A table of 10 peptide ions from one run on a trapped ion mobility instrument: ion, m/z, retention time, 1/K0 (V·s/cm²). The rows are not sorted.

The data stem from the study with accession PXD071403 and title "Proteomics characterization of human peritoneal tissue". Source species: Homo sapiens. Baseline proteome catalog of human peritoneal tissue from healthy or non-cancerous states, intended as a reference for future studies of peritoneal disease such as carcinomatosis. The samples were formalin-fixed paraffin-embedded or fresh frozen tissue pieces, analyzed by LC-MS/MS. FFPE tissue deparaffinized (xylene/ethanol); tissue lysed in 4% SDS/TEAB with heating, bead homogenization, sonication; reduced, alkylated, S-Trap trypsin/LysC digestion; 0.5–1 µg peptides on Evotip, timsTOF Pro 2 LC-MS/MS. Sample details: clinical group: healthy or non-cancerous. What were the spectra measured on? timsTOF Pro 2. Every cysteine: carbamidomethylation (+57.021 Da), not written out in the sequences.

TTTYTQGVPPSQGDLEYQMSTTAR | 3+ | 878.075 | 22.1 min | 0.968
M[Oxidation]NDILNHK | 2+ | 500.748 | 6.4 min | 0.803
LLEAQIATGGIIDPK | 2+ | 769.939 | 26.2 min | 1.037
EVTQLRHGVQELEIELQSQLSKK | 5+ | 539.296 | 32.0 min | 0.828
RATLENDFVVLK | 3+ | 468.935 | 22.0 min | 0.772
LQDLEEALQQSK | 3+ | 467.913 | 22.5 min | 0.773
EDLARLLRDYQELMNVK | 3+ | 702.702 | 35.9 min | 0.871
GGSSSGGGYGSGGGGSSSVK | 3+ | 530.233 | 5.4 min | 0.798
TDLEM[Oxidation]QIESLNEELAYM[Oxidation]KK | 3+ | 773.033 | 32.4 min | 0.961
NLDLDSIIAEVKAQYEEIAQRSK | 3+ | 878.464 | 41.3 min | 1.058